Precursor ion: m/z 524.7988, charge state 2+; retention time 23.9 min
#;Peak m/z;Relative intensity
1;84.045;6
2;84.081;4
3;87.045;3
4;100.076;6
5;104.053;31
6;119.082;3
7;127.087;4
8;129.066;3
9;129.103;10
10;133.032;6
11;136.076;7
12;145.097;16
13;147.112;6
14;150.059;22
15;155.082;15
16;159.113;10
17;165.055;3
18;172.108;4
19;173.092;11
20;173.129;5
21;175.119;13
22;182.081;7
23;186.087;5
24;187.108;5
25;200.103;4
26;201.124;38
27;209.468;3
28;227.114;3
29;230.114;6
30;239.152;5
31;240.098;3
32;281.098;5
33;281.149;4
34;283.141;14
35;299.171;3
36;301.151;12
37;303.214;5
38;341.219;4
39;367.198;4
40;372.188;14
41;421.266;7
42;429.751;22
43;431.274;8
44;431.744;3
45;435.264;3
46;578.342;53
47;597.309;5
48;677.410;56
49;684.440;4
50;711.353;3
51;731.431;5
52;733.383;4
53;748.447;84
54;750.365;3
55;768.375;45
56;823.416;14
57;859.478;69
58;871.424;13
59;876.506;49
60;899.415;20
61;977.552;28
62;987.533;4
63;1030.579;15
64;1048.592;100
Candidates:
1. ATQAVFQKR, probability 0.99
Molecular formula: C46H77N15O13
Monoisotopic mass: 1047.5825 Da
Precursor error: +0.5 ppm
Matched intensity: 60%
Cleavages seen: 8 of 8
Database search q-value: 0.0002
From protein: Geranylgeranyl transferase type-2 subunit alpha (RABGGTA, Q92696)
Position in protein: 31-39
Organism: Homo sapiens
Observed mass: 1047.583 Da
Peak identities:
parent: 1048.592
y6: 748.447
y7-NH3: 859.478
y5: 677.410
y4: 578.342
y7: 876.506
y8: 977.552
a2: 145.097
b2-H2O: 155.082
b4: 372.188
b3-H2O: 283.141
y1: 175.119
b3: 301.151
b2: 173.092
y3: 431.274
imm Q-NH3: 84.045
internal TQ: 230.114
y2: 303.214
internal QA-CO: 172.108
imm K-NH3: 84.081
internal QA: 200.103
internal QAV: 299.171
Probably mixed in: SPRQQGGGMM, 2+, precursor 524.74. Ions: y1 150.059, y2 281.098, b5 597.309, b7 711.353, b8 768.375, b9 899.415

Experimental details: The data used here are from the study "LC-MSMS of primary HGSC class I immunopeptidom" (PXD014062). The biological source of the sample is Homo sapiens. Survey of the MHC class I immunopeptidome of primary high-grade serous ovarian cancer tumors to find tumor-specific antigens, including those from non-exonic and aberrantly expressed sequences. Each tumor was analysed separately, with some tumors injected twice; there are no treatment or control groups. Sample details: material: ovarian tumor tissue; clinical group: high-grade serous ovarian carcinoma; extract: MHC class I immunoprecipitated peptides (W6/32). A protease was not used on the sample before the peptides were measured. Which instrument? Q Exactive HF.